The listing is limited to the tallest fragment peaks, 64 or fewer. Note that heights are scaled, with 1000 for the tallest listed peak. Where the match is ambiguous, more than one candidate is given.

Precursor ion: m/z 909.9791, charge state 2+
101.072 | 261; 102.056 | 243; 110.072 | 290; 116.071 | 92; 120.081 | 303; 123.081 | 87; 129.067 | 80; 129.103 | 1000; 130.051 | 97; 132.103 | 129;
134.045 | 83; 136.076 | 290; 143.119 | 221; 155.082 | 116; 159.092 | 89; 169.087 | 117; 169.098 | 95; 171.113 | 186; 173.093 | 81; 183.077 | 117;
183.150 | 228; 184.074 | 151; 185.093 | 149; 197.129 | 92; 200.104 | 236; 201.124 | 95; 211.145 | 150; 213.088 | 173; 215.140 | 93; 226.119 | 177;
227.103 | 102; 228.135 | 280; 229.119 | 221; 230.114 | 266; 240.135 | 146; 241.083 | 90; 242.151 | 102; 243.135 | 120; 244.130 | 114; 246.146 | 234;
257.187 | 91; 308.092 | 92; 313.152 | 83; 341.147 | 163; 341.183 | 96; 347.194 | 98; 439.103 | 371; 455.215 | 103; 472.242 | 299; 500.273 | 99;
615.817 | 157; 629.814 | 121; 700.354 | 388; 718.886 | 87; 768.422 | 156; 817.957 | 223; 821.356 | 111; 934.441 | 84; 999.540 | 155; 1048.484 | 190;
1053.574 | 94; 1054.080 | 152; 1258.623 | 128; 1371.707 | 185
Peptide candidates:
* AGGRGSYGDLGGPIITTQV 90%
PTMs: none; Formula: C78H127N23O27; Calculated mass: 1817.9272 Da; Precursor error: +9.1 ppm; Matched intensity: 21%; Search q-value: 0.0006
Annotated peaks:
- y2, 246.146
- y3, 347.194
- b2, 129.067
- b9, 821.356
- b10, 934.441
- b12, 1048.484
- b14, 1258.623
- b14(2+), 629.814
- b15, 1371.707
- y2-H2O, 228.135
- y2-NH3, 229.119
- a2, 101.072
- immonium Y, 136.076

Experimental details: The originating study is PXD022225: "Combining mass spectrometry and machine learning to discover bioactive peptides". Derived from Mus musculus. Undigested sample; no protease applied. Fragmentation technique: HCD.